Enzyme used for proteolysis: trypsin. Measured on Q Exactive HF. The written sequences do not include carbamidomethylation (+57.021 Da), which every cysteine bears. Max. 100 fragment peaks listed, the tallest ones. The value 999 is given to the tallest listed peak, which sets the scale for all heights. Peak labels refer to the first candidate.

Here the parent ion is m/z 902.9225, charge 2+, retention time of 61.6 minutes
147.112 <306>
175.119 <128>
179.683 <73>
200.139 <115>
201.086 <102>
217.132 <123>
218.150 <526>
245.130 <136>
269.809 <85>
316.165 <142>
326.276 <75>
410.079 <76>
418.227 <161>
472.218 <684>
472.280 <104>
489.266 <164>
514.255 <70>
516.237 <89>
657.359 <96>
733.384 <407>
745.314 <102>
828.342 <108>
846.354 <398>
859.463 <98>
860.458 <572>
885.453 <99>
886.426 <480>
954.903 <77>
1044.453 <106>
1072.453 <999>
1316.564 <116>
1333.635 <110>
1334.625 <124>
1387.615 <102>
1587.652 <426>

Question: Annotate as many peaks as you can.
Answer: 147.11 y1; 218.15 y2; 418.23 y4; 489.27 y5; 733.38 y7; 1333.64 y13; 472.22 b4; 745.31 b7; 846.35 b8; 1072.45 b10; 1316.56 b12; 1387.62 b13; 200.14 y2-H2O; 828.34 b8-H2O; 1044.45 a10; 201.09 internal EA; 217.13 internal PF-CO; 245.13 internal PF; 316.17 internal PFA

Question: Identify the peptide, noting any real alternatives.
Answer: READGSETPEPFAAEAK 99%